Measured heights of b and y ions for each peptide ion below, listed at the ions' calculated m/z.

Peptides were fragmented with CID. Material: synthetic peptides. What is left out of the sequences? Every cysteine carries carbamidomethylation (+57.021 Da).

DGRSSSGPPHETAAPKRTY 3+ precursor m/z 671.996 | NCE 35
220.12: 3 "y3++"
252.11: 11 "b5++"
283.13: 11 "y2+"
284.17: 9 "y4++"
324.14: 12 "b7++"
329.16: 32 "b3+"
332.69: 34 "y5++"
368.21: 55 "y6++"
372.67: 92 "b8++"
403.73: 42 "y7++"
416.19: 16 "b4+"
421.19: 121 "b9++"
439.23: 64 "y3+"
454.25: 89 "y8++"
489.72: 672 "b10++"
503.22: 47 "b5+"
518.77: 151 "y9++"
554.24: 999 "b11++"
567.32: 63 "y4+"
587.30: 107 "y10++"
590.25: 114 "b6+"
604.77: 529 "b12++"
635.83: 143 "y11++"
640.29: 572 "b13++"
647.27: 383 "b7+"
664.38: 781 "y5+"
675.81: 34 "b14++"
684.36: 107 "y12++"
712.87: 82 "y13++"
724.33: 12 "b15++"
735.41: 610 "y6+"
744.33: 137 "b8+"
756.38: 70 "y14++"
788.38: 42 "b16++"
799.90: 29 "y15++"
806.45: 437 "y7+"
841.38: 45 "b9+"
843.42: 184 "y16++"
866.43: 10 "b17++"
907.50: 804 "y8+"
921.47: 22 "y17++"
978.44: 80 "b10+"
1036.54: 409 "y9+"
1107.48: 38 "b11+"
1173.60: 68 "y10+"
1208.53: 2 "b12+"
1270.65: 63 "y11+"
1279.57: 4 "b13+"
1350.60: 11 "b14+"

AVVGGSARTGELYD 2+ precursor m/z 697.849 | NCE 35
270.18: 33 "b3+"
297.11: 215 "y2+"
327.20: 32 "b4+"
384.22: 22 "b5+"
400.22: 1 "b9++"
410.19: 95 "y3+"
427.21: 2 "y7++"
471.26: 37 "b6+"
493.26: 78 "b11++"
506.24: 13 "y9++"
539.23: 39 "y4+"
542.29: 58 "b7+"
549.80: 521 "b12++"
563.26: 60 "y11++"
596.26: 76 "y5+"
612.80: 814 "y12++"
631.33: 999 "b13++"
662.33: 49 "y13++"
698.39: 1 "b8+"
799.44: 80 "b9+"
853.41: 133 "y7+"
856.46: 87 "b10+"
924.44: 132 "y8+"
985.51: 344 "b11+"
1011.47: 69 "y9+"
1068.50: 123 "y10+"
1098.59: 688 "b12+"
1125.52: 266 "y11+"
1224.59: 114 "y12+"
1261.65: 2 "b13+"

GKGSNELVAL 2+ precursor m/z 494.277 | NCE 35
186.12: 39 "b2+"
203.14: 452 "y2+"
243.15: 7 "b3+"
287.14: 1 "b6++"
302.21: 64 "y3+"
330.18: 11 "b4+"
343.68: 3 "b7++"
393.21: 50 "b8++"
415.29: 121 "y4+"
428.73: 409 "b9++"
444.22: 23 "b5+"
544.33: 14 "y5+"
573.26: 57 "b6+"
658.38: 8 "y6+"
686.35: 165 "b7+"
745.41: 6 "y7+"
785.42: 999 "b8+"
802.43: 20 "y8+"
856.45: 449 "b9+"